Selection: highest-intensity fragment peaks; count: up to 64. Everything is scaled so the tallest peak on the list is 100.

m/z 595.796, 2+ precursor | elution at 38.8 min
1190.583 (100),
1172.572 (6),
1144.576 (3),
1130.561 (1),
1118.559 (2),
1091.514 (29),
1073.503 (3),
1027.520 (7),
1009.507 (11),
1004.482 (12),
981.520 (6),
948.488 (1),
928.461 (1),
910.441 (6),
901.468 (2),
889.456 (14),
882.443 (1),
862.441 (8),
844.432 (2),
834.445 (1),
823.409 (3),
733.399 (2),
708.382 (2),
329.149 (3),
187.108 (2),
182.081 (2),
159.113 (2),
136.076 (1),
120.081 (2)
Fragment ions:
182.081 → y1
329.149 → y2
889.456 → y6
1004.482 → y7
1091.514 → y8
187.108 → b2
733.399 → b6
862.441 → b7
1009.507 → b8
1073.503 → y8-H2O
844.432 → b7-H2O
159.113 → a2
834.445 → a7
981.520 → a8
1190.583 → prec
120.081 → imm. F
136.076 → imm. Y
Ranking:
#1 VSDFRKEFY (confidence 99%)
PTMs: none | Elemental formula: C56H79N13O16 | Observed mass: 1189.577 Da | Residues the ladder does not order: F4-K6

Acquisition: The specimen is from Homo sapiens. Sample conditions: strain: C8166; material: T cell line cells; treatment: uninfected; extract: HLA class I-bound peptides (W6/32 immunoprecipitation). Which protease was used? None; the peptides were measured undigested. Run on Orbitrap Fusion Lumos.